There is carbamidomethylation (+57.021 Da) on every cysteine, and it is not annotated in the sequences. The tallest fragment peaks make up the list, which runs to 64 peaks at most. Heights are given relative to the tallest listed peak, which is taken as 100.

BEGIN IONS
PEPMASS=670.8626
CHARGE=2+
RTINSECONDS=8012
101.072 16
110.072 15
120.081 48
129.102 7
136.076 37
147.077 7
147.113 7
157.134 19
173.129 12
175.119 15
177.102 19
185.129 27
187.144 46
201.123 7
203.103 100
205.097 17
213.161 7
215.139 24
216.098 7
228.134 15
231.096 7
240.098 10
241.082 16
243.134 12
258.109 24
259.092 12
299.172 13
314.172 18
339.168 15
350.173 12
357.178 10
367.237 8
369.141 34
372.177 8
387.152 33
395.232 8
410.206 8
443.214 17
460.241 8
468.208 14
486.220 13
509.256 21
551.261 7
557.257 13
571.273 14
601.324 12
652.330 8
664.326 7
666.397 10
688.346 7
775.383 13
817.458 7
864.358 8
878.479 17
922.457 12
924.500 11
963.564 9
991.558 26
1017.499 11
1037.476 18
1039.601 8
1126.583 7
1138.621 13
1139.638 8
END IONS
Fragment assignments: 203.103 (y2); 350.173 (y3); 1126.583 (y10); 215.139 (b2); 878.479 (b8); 991.558 (b9); 1138.621 (b10); 187.144 (a2); 963.564 (a9); 110.072 (imm(H)); 120.081 (imm(F))
Interpretation: TIIINHEGIFPS 35%
Neutral mass: 1339.711 Da

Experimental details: Sample details: organism: Gallus gallus; fraction: high-pH fraction 7. Protein cleavage by trypsin. MS2 spectra: HCD, acquired on Q Exactive.